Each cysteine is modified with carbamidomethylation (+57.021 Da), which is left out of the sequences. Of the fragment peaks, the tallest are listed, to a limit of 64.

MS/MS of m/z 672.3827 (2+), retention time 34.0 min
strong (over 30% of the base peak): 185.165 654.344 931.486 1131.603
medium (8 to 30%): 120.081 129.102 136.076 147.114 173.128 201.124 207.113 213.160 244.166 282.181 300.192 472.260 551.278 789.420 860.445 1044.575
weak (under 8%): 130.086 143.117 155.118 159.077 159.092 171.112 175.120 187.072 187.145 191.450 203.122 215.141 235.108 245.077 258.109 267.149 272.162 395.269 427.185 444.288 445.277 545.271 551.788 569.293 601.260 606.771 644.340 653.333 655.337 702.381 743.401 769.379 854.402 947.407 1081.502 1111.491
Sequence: VLSIAASQENAIK [99%]
Theoretical neutral mass: 1342.7456 Da
Intensity explained: 51%
Bond coverage: 8 of 12
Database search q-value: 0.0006
Measured neutral mass: 1342.751 Da
Residues the ladder does not order: V1-L2, Q8-E9, N10-I12
Peak annotations: {"129.102": "y1-H2O", "130.086": "y1-NH3", "147.114": "y1", "159.077": "AS internal", "173.128": "LS-CO internal", "185.165": "a2", "201.124": "LS internal", "213.160": "b2", "258.109": "QE internal", "272.162": "SIA internal", "282.181": "b3-H2O", "300.192": "b3", "395.269": "b4-H2O", "445.277": "y4", "702.381": "y6", "789.420": "y7", "860.445": "y8", "931.486": "y9", "1044.575": "y10", "1131.603": "y11"}

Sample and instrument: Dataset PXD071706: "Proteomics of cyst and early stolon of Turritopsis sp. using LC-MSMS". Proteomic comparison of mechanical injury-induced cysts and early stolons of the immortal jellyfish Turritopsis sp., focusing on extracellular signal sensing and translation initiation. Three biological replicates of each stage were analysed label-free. The sample: organism: Turritopsis sp; material: early stolon; treatment: mechanical injury. The digesting enzyme was trypsin. Fragmentation by HCD; spectra measured on LTQ Orbitrap.